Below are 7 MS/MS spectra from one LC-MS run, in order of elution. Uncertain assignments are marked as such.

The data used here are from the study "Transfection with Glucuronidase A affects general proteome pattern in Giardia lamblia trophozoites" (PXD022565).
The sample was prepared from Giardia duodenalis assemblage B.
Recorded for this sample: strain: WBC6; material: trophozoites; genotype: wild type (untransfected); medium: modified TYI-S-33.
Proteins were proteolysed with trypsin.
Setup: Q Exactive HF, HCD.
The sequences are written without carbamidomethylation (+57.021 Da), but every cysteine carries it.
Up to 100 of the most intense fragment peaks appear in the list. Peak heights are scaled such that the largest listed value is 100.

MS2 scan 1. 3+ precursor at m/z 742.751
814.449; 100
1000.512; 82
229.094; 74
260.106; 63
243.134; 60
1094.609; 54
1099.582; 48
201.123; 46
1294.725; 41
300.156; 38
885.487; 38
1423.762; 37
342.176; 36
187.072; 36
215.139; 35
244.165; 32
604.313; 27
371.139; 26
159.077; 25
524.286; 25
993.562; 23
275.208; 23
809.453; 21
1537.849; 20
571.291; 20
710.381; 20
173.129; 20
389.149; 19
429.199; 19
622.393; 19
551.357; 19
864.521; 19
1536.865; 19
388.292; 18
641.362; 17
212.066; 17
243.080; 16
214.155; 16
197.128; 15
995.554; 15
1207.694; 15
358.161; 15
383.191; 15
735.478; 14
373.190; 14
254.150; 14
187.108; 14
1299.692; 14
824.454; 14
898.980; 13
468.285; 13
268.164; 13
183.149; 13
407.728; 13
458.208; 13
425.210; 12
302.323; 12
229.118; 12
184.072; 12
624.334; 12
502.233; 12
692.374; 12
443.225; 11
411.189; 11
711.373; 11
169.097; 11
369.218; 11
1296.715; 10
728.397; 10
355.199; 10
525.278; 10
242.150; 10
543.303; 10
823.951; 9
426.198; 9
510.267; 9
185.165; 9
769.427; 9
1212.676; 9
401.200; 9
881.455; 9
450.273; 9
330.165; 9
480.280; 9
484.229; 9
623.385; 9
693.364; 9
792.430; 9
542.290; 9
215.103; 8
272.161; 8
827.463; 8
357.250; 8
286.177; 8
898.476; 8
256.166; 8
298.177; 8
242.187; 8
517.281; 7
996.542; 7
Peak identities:
y(2) +PK: 244.165
y(3) +L: 357.250
y(4) +C: 517.281
y(5) +S: 604.313
y(7) +PI: 814.449
y(7) 2+: 407.728
y(8) +A: 885.487
y(9) +D: 1000.512
y(10) +V: 1099.582
y(11) +L: 1212.676
y(12) +S: 1299.692
b(2) +NN: 229.094
b(3) +I: 342.176
b(4) +T: 443.225
b(5) +V: 542.290
b(6) +V: 641.362
b(7) +S: 728.397
b(8) +V: 827.463
b(2)-NH3: 212.066
b(4)-H2O: 425.210
b(4)-NH3: 426.198
b(5)-H2O: 524.286
b(6)-NH3: 624.334
b(7)-H2O: 710.381
b(7)-NH3: 711.373
b(8)-H2O: 809.453
b(10)-H2O: 995.554
b(10)-NH3: 996.542
b(12)-H2O: 1207.694
internal VVS-H2O: 268.164
internal VVS: 286.177
internal PIS: 298.177
internal VDAP: 383.191
internal PISC: 458.208
internal PISCL: 571.291
Peptide: NNITVVSVVSLVDAPISCLPK at M+1
Match confidence: high
PTMs: only the fixed ones
Residues whose order the peaks leave open: P15-I16, P20-K21

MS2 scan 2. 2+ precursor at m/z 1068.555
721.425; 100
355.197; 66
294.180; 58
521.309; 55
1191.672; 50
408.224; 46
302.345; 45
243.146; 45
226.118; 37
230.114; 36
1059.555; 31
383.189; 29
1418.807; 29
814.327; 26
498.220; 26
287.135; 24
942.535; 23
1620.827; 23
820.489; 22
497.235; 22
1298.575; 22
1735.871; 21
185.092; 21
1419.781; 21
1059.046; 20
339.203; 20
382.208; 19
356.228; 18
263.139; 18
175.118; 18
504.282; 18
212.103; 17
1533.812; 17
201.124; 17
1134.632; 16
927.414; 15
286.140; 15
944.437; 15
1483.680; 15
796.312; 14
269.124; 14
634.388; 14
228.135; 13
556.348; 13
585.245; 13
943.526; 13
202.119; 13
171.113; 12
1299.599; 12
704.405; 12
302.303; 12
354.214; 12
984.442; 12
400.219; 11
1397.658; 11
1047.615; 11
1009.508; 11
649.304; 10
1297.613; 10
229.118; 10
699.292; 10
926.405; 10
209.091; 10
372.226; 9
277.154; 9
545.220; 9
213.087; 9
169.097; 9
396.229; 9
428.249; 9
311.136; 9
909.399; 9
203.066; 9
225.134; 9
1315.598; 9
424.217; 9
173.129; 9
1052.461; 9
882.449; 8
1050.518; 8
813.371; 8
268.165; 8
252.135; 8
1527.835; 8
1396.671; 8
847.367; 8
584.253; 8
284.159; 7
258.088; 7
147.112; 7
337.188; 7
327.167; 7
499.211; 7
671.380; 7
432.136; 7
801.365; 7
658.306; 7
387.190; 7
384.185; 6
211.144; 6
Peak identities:
y(2) +KF: 294.180
y(3) +N: 408.224
y(4) +L: 521.309
y(5) +I: 634.388
y(6) +S: 721.425
y(7) +V: 820.489
y(9) +NL: 1047.615
y(10) +S: 1134.632
y(11) +G: 1191.672
y(14) +GGL: 1418.807
y(15) +D: 1533.812
y(17) +DS: 1735.871
b(2) +QT: 230.114
b(3) +G: 287.135
b(4) +I: 400.219
b(10): 944.437
b(14): 1315.598
y(2)-NH3: 277.154
y(4)-NH3: 504.282
y(6)-NH3: 704.405
b(2)-H2O: 212.103
b(2)-NH3: 213.087
b(3)-H2O: 269.124
b(4)-H2O: 382.208
b(4)-NH3: 383.189
b(5)-H2O: 497.235
b(5)-NH3: 498.220
b(6)-NH3: 585.245
b(7)-H2O: 699.292
b(9)-NH3: 814.327
b(10)-H2O: 926.405
b(10)-NH3: 927.414
b(11)-NH3: 984.442
b(14)-H2O: 1297.613
b(14)-NH3: 1298.575
b(15)-H2O: 1396.671
b(15)-NH3: 1397.658
b(16)-H2O: 1483.680
a(2): 202.119
a(4): 372.226
prec-H2O 2+: 1059.046
prec-NH3 2+: 1059.555
internal GI: 171.113
internal SI-CO: 173.129
internal SI: 201.124
internal DS: 203.066
internal NL: 228.135
internal ID: 229.118
internal NK: 243.146
internal GID: 286.140
internal LNK: 356.228
internal SILN: 428.249
Peptide: QTGIDSDGGLGSNLVSILNKF at M+1
Match confidence: very high
PTMs: none
Residues whose order the peaks leave open: Q1-T2, D5-S6, G8-L10, N13-L14, K20-F21

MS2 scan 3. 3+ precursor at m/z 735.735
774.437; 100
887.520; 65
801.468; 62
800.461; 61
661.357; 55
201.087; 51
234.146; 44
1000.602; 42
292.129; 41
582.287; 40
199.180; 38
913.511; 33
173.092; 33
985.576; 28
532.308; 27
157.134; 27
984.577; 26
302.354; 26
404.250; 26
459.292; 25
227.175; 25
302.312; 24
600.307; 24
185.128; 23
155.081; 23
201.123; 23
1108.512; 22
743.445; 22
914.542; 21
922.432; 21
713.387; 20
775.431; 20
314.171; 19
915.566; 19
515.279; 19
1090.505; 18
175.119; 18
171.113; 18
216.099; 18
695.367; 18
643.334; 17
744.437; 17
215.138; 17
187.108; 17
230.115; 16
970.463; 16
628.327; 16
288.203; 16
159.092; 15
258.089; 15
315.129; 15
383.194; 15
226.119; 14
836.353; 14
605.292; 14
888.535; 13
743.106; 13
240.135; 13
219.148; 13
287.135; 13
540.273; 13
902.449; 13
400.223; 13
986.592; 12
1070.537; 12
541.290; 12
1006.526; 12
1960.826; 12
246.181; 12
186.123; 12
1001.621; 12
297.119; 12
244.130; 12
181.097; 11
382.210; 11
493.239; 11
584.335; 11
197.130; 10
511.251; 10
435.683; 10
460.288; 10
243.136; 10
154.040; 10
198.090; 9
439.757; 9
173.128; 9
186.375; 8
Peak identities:
y(2) +SK: 234.146
y(4) +GI: 404.250
y(5) +Q: 532.308
y(6) +E: 661.357
y(7) +L: 774.437
y(8) +I: 887.520
y(9) +L: 1000.602
b(2) +EA: 201.087
b(3) +L: 314.171
b(6) +SQA: 600.307
b(7) +I: 713.387
y(5)-NH3: 515.279
y(6)-H2O: 643.334
b(4)-H2O: 383.194
b(5)-H2O: 511.251
b(6)-H2O: 582.287
b(7)-H2O: 695.367
a(2): 173.092
internal SQA: 287.135
internal EQG-H2O: 297.119
internal EQG: 315.129
Peptide: EALSQAIAEYQLILEQGISK at M+1
Match confidence: very high
PTMs: none
From protein: Trichohyalin (QR46_1353, A0A132NX12)
Residues: 96-115
Residues whose order the peaks leave open: E1-A2, S4-A6, A8-Q11, G17-I18, S19-K20

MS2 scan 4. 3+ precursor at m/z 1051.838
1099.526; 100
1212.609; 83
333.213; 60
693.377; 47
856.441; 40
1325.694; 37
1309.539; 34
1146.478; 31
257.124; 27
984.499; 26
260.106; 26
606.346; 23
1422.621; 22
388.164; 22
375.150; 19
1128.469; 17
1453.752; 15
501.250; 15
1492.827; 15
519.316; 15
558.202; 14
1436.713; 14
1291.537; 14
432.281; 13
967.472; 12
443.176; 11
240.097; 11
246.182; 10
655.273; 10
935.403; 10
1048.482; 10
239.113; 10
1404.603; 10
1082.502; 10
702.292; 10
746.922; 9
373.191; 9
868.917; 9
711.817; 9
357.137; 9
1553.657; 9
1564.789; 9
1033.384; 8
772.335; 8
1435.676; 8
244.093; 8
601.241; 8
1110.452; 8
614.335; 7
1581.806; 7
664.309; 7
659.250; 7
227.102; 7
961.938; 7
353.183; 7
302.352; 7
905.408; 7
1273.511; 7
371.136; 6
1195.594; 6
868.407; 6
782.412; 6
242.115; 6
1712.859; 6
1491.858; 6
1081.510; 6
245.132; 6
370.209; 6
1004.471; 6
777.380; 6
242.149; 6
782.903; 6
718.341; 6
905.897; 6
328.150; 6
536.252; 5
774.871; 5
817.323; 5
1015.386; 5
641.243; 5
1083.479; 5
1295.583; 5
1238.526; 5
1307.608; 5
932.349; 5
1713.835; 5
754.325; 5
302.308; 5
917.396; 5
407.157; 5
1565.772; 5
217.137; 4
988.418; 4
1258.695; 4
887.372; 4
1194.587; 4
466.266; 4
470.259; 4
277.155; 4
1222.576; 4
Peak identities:
b(4): 375.150
b(6) +PE: 601.241
b(7) +T: 702.292
b(8) +D: 817.323
b(9) +D: 932.349
b(10) +T: 1033.384
b(11) +L: 1146.478
b(12) +Y: 1309.539
b(13) +L: 1422.621
y(15)-H2O: 1712.859
y(15)-NH3: 1713.835
b(3)-H2O: 242.115
b(4)-H2O: 357.137
b(10)-H2O: 1015.386
b(11)-H2O: 1128.469
b(12)-H2O: 1291.537
b(13)-H2O: 1404.603
Peptide: ASTDPETDDTLYLM[Oxidation]QQLIDKYSTSATTK at M+1
Match confidence: moderate

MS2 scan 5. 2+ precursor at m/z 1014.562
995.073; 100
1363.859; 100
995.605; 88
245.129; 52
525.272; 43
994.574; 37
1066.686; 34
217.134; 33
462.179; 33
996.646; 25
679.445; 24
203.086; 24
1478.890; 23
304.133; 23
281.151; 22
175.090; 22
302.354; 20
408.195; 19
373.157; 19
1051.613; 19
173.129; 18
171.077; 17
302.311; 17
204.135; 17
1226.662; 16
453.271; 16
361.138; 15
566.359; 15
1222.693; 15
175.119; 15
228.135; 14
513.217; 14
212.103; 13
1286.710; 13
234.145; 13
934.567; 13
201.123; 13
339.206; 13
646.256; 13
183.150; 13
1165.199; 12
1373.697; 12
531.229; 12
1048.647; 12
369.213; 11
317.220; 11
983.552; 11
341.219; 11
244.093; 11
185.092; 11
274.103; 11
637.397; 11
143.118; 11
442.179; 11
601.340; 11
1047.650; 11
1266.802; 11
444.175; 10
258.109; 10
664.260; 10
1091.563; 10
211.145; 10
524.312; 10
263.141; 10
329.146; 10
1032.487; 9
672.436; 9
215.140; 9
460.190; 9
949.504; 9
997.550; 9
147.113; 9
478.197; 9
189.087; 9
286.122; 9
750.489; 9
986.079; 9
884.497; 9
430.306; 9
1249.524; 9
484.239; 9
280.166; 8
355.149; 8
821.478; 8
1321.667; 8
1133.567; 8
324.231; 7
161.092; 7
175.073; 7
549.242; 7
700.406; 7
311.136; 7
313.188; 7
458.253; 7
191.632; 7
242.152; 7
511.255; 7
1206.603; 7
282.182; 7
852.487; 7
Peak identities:
y(1) +K: 147.113
y(2) +G: 204.135
y(3) +I: 317.220
y(4) +L: 430.306
y(6) +EL: 672.436
y(10): 1066.686
y(12) +SL: 1266.802
y(13) +P: 1363.859
y(14) +D: 1478.890
b(2) +AM: 203.086
b(3) +T: 304.133
b(5) +SS: 478.197
b(6) +A: 549.242
b(7) +D: 664.260
b(11): 1032.487
b(3)-H2O: 286.122
b(4)-H2O: 373.157
b(5)-H2O: 460.190
b(6)-H2O: 531.229
b(7)-H2O: 646.256
a(2): 175.090
internal SAD: 274.103
internal LAP: 282.182
internal PII: 324.231
internal SSAD: 361.138
internal PSLA: 369.213
internal PIIE: 453.271
internal PIIEL: 566.359
internal PIIELL: 679.445
Peptide: AMTSSADPSLAPIIELLIGK at M+1
Match confidence: very high
PTMs: none
Residues whose order the peaks leave open: A1-M2, S9-L10, P12-I14, E15-L16

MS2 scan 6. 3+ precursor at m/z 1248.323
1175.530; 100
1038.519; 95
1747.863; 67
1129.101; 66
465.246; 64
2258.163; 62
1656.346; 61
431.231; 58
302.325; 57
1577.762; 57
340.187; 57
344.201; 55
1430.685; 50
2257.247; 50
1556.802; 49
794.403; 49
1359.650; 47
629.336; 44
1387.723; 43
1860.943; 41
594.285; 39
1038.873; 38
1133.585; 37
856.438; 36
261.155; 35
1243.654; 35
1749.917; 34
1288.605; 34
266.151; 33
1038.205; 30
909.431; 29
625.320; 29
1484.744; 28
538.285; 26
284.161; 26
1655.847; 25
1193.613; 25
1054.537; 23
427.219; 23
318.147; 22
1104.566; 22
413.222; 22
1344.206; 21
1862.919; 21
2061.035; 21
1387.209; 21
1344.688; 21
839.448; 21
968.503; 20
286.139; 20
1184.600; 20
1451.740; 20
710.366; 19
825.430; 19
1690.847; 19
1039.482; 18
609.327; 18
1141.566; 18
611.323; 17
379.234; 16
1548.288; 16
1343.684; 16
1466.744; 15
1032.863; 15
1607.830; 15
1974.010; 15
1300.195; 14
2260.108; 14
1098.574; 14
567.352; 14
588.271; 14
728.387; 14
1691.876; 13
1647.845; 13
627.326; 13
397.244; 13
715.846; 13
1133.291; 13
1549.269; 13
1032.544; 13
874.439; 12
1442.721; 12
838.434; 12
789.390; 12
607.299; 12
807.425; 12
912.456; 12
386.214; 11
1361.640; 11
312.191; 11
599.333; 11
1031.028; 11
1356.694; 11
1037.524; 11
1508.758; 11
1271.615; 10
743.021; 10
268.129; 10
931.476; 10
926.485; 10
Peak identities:
y(2) +NK: 261.155
y(4) +GF: 465.246
y(5) +E: 594.285
y(7) +SI: 794.403
y(8) +D: 909.431
y(10) +HE: 1175.530
y(10) 2+: 588.271
y(11) +I: 1288.605
y(12) +A: 1359.650
y(13) +A: 1430.685
y(13) 2+: 715.846
y(14) +F: 1577.762
y(14) 2+: 789.390
y(15) +L: 1690.847
y(16) +G: 1747.863
y(16) 2+: 874.439
y(17) +L: 1860.943
y(18) +I: 1974.010
y(19) +S: 2061.035
y(19) 2+: 1031.028
y(21) 2+ +PV: 1129.101
y(23) 2+ +TQ: 1243.654
y(24) 2+ +L: 1300.195
y(25) 2+ +S: 1343.684
y(26) 2+ +S: 1387.209
y(27) 2+ +E: 1451.740
y(29) 2+ +PL: 1556.802
y(31) 2+ +PT: 1655.847
b(3) +LMV: 344.201
b(4) +S: 431.231
b(6) +PT: 629.336
b(9) +PLE: 968.503
b(13): 1356.694
b(14) +Q: 1484.744
y(11)-NH3: 1271.615
y(22)-NH3 2+: 1184.600
y(27)-H2O 2+: 1442.721
y(29)-NH3 2+: 1548.288
b(4)-H2O: 413.222
b(6)-H2O: 611.323
b(10)-H2O: 1037.524
b(14)-H2O: 1466.744
b(17)-H2O: 1749.917
internal VSP-H2O: 266.151
internal SPT-H2O: 268.129
internal VSP: 284.161
internal SPT: 286.139
internal TPL: 312.191
internal MVS: 318.147
internal PLE: 340.187
internal PVSI: 397.244
internal PLES: 427.219
internal PTPLE: 538.285
internal PVSILG: 567.352
internal PTPLES: 625.320
b(10)-H2O isotope: 1038.519
y(31) 2+ isotope: 1656.346
Peptide: LMVSPTPLESSLTQPVSILGLFAAIHEDSIEGFNK at M+2
Match confidence: very high
PTMs: none
Residues whose order the peaks leave open: L1-V3, P5-T6, P7-L8, P15-V16, H26-E27, S29-I30, G32-F33, N34-K35

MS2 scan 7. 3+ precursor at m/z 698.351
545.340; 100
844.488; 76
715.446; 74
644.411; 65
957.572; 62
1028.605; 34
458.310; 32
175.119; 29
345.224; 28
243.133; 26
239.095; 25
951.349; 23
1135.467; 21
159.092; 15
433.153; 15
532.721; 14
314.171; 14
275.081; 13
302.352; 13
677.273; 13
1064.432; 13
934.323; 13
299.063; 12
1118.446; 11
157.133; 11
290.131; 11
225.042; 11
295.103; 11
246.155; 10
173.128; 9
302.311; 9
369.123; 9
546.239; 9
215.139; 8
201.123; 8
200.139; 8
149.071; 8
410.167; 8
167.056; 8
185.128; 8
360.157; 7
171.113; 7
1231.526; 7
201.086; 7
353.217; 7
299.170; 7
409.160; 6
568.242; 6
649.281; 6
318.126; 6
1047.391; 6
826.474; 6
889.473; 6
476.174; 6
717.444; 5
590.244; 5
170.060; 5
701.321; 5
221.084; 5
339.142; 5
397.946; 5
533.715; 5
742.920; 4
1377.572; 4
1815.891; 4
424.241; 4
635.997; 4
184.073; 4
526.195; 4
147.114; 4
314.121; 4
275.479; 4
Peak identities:
y(1) +R: 175.119
y(2) +A: 246.155
y(3) +V: 345.224
y(4) +I: 458.310
y(5) +S: 545.340
y(6) +V: 644.411
y(7) +A: 715.446
y(8) +E: 844.488
y(9) +L: 957.572
y(10) +A: 1028.605
b(2) +WM: 318.126
b(3) +D: 433.153
b(4) +L: 546.239
b(5) +M: 677.273
b(7) +CN: 951.349
b(8) +L: 1064.432
b(9) +A: 1135.467
y(8)-H2O: 826.474
b(7)-NH3: 934.323
b(9)-NH3: 1118.446
b(10)-NH3: 1231.526
a(2): 290.131
a(5): 649.281
internal LA-CO: 157.133
internal AV: 171.113
internal SI-CO: 173.128
internal LA: 185.128
internal EA: 201.086
internal SI: 201.123
internal LE-CO: 215.139
internal LE: 243.133
internal CN: 275.081
internal NLA: 299.170
internal ALE: 314.171
internal MDL: 360.157
Imm-W: 159.092
Peptide: WMDLMCNLALEAVSIVAR at M+1
Match confidence: very high
PTMs: only the fixed ones
From protein: T-complex protein 1 subunit gamma (QR46_1498, A0A132NWL2)
Residues: 176-193
Residues whose order the peaks leave open: W1-M2, C6-N7